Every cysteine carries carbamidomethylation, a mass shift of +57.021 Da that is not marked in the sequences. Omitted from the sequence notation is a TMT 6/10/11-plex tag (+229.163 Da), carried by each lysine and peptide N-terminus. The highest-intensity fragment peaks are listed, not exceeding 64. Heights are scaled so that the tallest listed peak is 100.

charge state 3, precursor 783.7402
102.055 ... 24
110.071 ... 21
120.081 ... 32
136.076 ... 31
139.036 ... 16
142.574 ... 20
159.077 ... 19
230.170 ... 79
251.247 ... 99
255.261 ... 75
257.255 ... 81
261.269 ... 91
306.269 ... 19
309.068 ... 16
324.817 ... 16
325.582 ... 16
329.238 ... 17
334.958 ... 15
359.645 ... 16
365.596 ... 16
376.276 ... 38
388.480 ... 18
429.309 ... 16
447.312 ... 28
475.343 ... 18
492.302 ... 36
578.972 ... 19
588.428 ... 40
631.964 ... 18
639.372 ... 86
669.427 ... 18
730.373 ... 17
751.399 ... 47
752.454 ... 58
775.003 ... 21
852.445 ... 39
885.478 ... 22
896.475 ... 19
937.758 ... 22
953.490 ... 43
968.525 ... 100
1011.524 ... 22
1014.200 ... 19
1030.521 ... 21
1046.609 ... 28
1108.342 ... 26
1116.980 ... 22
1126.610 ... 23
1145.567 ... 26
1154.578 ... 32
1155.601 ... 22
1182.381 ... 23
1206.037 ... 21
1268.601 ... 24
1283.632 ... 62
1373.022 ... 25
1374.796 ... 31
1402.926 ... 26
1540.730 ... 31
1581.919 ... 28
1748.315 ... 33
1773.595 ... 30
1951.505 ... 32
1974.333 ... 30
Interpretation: VYFITDEGELTTGCSAK
Match confidence: confident
Modifications: only the fixed ones | Elemental formula: C98[13C]8H167N21[15N]2O34S | Monoisotopic mass: 2348.1976 Da | Bonds covered: 12 of 16
Marked peaks:
m/z 376.28: y1
m/z 447.31: y2
m/z 751.40: y5
m/z 852.45: y6
m/z 953.49: y7
m/z 329.24: b1
m/z 492.30: b2
m/z 639.37: b3
m/z 752.45: b4
m/z 968.53: b6
m/z 1154.58: b8
m/z 1283.63: b9
m/z 102.06: E immonium
m/z 120.08: F immonium
m/z 136.08: Y immonium
m/z 230.17: tag ion

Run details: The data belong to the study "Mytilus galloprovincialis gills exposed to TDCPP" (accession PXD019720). Derived from Mytilus galloprovincialis. Conditions of this sample: run type: fraction series; material: gills; mixed conditions: control, solvent control (acetone) and TDCPP 10 µg/L at 7 and 28 days; extract: high pH reversed-phase peptide fraction; fraction: fraction 4. The digestion used trypsin. Run on LTQ Orbitrap Elite.